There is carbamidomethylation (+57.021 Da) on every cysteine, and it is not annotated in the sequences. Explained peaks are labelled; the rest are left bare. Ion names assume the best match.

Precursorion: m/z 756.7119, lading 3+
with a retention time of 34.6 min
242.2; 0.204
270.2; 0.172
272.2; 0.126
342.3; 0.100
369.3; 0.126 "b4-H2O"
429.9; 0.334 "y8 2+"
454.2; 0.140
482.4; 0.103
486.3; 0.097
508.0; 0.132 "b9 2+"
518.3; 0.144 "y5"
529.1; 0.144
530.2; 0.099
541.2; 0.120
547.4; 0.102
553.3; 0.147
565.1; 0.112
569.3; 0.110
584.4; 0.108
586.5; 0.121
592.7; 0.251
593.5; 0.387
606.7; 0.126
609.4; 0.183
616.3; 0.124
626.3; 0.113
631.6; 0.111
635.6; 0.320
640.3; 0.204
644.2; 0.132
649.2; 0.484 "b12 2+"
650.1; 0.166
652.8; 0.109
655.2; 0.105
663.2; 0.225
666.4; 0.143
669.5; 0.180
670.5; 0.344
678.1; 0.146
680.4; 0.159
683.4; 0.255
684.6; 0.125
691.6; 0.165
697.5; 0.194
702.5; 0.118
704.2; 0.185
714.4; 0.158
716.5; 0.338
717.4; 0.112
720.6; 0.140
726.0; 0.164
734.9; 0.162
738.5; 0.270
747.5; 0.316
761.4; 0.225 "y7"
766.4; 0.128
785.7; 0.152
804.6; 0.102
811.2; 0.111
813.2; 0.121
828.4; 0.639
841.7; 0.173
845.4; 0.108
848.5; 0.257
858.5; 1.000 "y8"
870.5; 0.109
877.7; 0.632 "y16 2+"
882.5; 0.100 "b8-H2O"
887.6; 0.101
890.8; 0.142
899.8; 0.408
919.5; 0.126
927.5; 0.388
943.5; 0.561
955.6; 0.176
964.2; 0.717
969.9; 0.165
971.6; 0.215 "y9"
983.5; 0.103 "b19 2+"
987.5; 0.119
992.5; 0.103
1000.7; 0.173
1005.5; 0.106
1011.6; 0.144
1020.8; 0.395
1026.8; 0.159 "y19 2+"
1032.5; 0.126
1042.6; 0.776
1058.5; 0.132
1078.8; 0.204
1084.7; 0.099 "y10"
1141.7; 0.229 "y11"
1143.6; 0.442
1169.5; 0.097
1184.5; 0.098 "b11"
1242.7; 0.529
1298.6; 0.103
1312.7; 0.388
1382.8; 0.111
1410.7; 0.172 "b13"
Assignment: SELGQPEHNLGLLPGWGGTQR and a sodium ion in place of a proton (+21.982 Da), position not fixed by the fragments - 0.90

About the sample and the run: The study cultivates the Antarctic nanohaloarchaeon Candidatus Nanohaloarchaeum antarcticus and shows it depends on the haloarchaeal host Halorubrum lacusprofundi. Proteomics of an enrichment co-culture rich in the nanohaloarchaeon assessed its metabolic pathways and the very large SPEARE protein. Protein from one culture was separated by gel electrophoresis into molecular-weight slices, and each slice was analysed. The sample: run type: fraction series; organism: Candidatus Nanohaloarchaeum antarcticus with Halorubrum lacusprofundi (enrichment co-culture); material: cells (whole cell protein extract); extract: SDS-PAGE gel slice, in-gel trypsin digest; fraction: gel slice 95-175 kDa. Cleavage enzyme: trypsin. The data come from Orbitrap Fusion Lumos. The fragment scans are low resolution (about ±0.5 m/z).